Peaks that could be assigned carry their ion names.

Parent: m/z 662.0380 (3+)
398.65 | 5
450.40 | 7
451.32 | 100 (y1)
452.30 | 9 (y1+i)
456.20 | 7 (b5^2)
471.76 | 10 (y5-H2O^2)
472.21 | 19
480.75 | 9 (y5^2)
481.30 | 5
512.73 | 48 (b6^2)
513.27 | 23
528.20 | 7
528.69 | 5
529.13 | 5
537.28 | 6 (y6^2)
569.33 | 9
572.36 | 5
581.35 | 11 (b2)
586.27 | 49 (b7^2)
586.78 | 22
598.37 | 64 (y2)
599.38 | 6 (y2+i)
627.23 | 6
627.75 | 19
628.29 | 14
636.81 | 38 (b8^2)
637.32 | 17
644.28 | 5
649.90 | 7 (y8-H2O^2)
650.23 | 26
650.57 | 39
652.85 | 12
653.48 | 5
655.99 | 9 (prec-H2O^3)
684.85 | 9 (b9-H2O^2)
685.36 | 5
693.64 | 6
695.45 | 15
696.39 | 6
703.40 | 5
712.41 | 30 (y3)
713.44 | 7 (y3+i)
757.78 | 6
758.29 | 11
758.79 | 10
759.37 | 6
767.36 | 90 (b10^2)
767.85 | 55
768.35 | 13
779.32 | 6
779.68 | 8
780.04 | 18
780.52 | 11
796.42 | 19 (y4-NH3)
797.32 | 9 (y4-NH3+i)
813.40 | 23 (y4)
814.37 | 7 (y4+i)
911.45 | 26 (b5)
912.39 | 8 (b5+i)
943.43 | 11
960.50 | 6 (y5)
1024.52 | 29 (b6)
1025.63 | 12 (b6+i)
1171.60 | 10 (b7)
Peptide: [+304.2071]-YISDQLFTNFK[+304.2071]
Reliability: confident, 99%
Not ruled out: none
Theoretical neutral mass: 1983.0963 Da
Mass error: -2.1 ppm
Backbone bonds with an ion: 7 of 10
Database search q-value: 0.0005
Neutral mass: 1983.092 Da
Residues the ladder does not order: Y1-I2, S3-Q5

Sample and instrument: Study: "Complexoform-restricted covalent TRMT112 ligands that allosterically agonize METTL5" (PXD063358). The sample was taken from Homo sapiens. Conditions of this sample: strain: Ramos; material: cells; extract: streptavidin enrichment of probe-labelled proteins (protein-directed ABPP); method: TMT multiplex, MS3, Orbitrap; multiplexed conditions: DMSO or competitors FWG-1A, FWG-1B, FWG-2A, FWG-2B (50 µM, 3 h) followed by alkyne probes FWG-3A, FWG-3B, FWG-4A, FWG-4B (10 µM, 1 h); fraction: 10. The peptides result from digestion with trypsin. The fragmentation method was CID. Expect fragment mass errors of up to 0.5 m/z.